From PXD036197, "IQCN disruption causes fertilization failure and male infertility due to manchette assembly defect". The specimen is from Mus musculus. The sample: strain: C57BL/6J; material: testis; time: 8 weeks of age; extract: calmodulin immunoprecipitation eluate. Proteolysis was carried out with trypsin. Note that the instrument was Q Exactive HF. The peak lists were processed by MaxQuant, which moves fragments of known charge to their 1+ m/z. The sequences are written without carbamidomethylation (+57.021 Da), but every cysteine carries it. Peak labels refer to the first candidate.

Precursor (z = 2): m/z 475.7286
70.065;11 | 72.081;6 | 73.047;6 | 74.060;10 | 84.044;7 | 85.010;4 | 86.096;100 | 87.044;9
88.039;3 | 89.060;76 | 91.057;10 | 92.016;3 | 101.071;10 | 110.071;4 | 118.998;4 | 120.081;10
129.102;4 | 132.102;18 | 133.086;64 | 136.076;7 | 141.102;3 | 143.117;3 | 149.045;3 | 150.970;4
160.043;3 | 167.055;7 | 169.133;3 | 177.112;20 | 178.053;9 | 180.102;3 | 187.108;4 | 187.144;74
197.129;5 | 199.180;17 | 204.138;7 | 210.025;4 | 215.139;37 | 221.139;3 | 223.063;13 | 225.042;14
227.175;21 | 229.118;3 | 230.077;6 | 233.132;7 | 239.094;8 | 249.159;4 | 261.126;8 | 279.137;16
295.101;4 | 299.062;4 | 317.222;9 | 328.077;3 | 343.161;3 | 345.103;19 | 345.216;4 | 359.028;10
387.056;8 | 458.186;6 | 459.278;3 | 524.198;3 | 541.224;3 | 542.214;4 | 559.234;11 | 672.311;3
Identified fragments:
132.102: y1
279.137: y2
215.139: b2
559.234: b5
672.311: b6
261.126: y2-H2O
197.129: b2-H2O
541.224: b5-H2O
542.214: b5-NH3
74.060: a1
187.144: a2
343.161: LDN internal
345.103: DND internal
458.186: LDND internal
86.096: Imm-L/I
88.039: Imm-D
Sequences that fit:
* TLDNDIM[Oxidation]L	98%
Elemental formula: C39H67N9O16S
Theoretical neutral mass: 949.4426 Da
Precursor mass error: -0.0 ppm
Bonds covered: 4 of 7
Neutral mass: 949.443 Da